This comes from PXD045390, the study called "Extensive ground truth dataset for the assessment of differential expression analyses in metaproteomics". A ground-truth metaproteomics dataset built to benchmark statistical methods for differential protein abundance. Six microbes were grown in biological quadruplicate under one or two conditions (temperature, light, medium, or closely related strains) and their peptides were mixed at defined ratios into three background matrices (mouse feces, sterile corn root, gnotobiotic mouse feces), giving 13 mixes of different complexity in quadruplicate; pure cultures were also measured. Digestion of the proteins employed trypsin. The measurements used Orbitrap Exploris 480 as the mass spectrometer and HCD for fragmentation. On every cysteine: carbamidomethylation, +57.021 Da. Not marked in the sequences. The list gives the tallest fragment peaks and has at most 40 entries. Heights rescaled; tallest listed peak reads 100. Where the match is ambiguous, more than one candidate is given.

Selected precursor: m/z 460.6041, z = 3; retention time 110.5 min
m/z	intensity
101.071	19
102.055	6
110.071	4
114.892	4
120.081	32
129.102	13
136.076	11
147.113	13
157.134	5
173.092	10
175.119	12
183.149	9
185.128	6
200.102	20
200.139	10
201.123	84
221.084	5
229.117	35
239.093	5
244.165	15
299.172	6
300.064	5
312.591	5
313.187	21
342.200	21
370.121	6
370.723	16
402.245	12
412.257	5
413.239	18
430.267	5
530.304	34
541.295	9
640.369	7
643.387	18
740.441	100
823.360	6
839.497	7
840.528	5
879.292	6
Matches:
  DLLAQVPLQNIR - 0.50
  DLLAQVPLQNLR - 0.50
Precursor neutral mass: 1378.790 Da
Fragment ions (top candidate):
- 101.071: immonium Q
- 157.134: LA-CO internal
- 175.119: y1
- 185.128: LA internal
- 200.102: AQ internal
- 201.123: a2
- 229.117: b2
- 299.172: AQV internal
- 313.187: LAQ internal
- 342.200: b3
- 370.723: y6^2
- 402.245: y3
- 412.257: LAQV internal
- 413.239: b4
- 530.304: y4
- 541.295: b5
- 640.369: b6
- 643.387: y5
- 740.441: y6